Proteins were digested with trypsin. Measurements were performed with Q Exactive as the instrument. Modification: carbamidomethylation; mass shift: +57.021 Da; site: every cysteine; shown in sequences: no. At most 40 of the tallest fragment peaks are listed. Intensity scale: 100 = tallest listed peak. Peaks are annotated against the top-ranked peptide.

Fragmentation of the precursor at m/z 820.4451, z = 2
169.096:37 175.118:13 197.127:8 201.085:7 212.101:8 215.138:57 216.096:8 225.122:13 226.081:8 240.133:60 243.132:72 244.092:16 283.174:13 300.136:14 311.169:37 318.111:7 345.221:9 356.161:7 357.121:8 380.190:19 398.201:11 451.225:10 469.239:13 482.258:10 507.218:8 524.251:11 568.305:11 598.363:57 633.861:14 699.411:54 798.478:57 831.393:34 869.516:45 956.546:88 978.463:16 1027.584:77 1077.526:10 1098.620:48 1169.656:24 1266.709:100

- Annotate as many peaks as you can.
  y1 +R at 175.118, y3 +GL at 345.221, y6 +PGV at 598.363, y7 +T at 699.411, y8 +V at 798.478, y9 +A at 869.516, y10 +S at 956.546, y11 +A at 1027.584, y12 +A at 1098.620, y13 +A at 1169.656, y14 +P at 1266.709, y14++ at 633.861, b2 +EL at 243.132, b2-H2O at 225.122, b3-H2O at 356.161, b5-H2O at 524.251, a2 at 215.138, int PA at 169.096, int PAA at 240.133, int MPA at 300.136, int PAAA at 311.169, int PAAAS at 398.201, int PAAASA at 469.239

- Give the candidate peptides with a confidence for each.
  ELMPAAASAVTPGVGLR
Confidence: secure

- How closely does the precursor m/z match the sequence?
  theoretical_mz=820.4454; error=-0.4 ppm.

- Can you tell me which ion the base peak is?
  m/z 1266.709: y14, the last 14 residues (PAAASAVTPGVGLR), charge 1+.